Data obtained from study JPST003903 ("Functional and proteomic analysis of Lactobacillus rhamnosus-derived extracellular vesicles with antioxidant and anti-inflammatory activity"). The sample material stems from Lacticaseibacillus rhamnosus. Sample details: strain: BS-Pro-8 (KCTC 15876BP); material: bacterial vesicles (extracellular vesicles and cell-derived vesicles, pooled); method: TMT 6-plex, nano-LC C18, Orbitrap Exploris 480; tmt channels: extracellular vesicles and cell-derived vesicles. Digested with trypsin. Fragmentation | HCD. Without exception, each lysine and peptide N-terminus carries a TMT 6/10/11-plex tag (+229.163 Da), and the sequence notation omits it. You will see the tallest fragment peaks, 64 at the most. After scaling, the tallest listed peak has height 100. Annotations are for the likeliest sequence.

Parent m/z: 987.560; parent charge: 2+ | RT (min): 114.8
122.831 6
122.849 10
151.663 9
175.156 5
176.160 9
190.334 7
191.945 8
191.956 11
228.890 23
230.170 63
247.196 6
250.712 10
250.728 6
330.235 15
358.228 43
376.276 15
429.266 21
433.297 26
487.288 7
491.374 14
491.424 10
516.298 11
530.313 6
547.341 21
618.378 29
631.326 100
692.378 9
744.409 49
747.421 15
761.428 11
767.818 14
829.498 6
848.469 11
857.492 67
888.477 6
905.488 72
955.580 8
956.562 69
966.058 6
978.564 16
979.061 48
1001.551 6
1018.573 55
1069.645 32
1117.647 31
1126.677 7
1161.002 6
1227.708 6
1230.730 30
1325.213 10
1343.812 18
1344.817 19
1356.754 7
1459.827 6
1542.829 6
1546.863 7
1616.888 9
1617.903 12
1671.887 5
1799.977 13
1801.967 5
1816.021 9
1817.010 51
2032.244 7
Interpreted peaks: cleaved tag 230.170; a1 330.235; b1 358.228; y1 376.276; b2 429.266; y2 433.297; b3 516.298; y3-NH3 530.313; y3 547.341; y4 618.378; b4 631.326; b5 744.409; y5 747.421; a6 829.498; y6 848.469; b6 857.492; y7 905.488; b7 956.562; p-H2O²⁺ 978.564; p-NH3²⁺ 979.061; y8-NH3 1001.551; y8 1018.573; b8 1069.645; y9 1117.647; b9 1126.677; b10 1227.708; y10 1230.730; y11 1343.812; y11 13C 1344.817; b11 1356.754
Interpretation: QASDILVLGTEANGK
Match probability: 90%
Mods: only the fixed ones
Bond coverage: 14 of 14
Neutral mass: 1973.105 Da
Order not shown by the fragments: none